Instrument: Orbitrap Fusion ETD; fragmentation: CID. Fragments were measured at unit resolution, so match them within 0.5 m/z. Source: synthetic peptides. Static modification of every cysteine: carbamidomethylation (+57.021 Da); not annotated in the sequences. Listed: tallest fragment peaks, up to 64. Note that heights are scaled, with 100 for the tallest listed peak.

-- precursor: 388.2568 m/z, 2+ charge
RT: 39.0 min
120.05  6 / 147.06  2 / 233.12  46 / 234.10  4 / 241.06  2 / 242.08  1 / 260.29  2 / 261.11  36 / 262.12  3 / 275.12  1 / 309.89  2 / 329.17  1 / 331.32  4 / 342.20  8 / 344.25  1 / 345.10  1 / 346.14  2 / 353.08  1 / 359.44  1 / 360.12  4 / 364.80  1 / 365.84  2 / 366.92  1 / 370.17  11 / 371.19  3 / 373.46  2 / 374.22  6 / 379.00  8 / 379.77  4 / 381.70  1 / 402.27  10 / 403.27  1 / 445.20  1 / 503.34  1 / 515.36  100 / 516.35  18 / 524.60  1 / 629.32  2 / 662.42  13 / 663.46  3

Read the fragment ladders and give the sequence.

Converting the precursor at m/z 388.2568 (2+) to neutral mass gives 774.499 Da.

From the C-terminus, the y series, with water plus one proton (19.018) as its origin:
y ion 331.32: +312.30 = perhaps R + R
y ion 402.27: +70.95 = A
y ion 515.36: +113.09 = L/I
y ion 662.42: +147.06 = F
Beyond the last y ion, up to the whole peptide (MH+): 113.09 = L/I

For the b series, read from the N-terminus and start from a proton (1.007):
b2 261.11: +260.10 = maybe E + M, or F + L/I, or L/I + M(+15.99), or P + Y; order not shown
b3 374.22: +113.11 = L/I
b5 516.35: +142.13 = perhaps A + A
Remaining mass between the last b ion and MH+ - H2O: 241.15 = maybe K/Q + L/I; order not shown

Given the precursor mass, the b ion at 516.35 and the y ion at 331.32 break bonds that are 71.16 apart: A

The steps fix LFLAA<241.15>, where a mass stands for residues that they leave open. Any L could be I.

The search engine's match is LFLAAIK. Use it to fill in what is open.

The gap of 241.15 is IK, calculated 241.179.
Its calculated mass is 774.500 Da, and the precursor gives 774.499.

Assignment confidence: 98%
Ions assigned: y5 at 515.36, a2 at 233.12, b2 at 261.11, b5 at 516.35, y6 at 662.42, y4 at 402.27, precursor-H2O^2+ at 379.00, imm. F at 120.05, b3 at 374.22, y3 at 331.32, y6 13C at 663.46, y4 13C at 403.27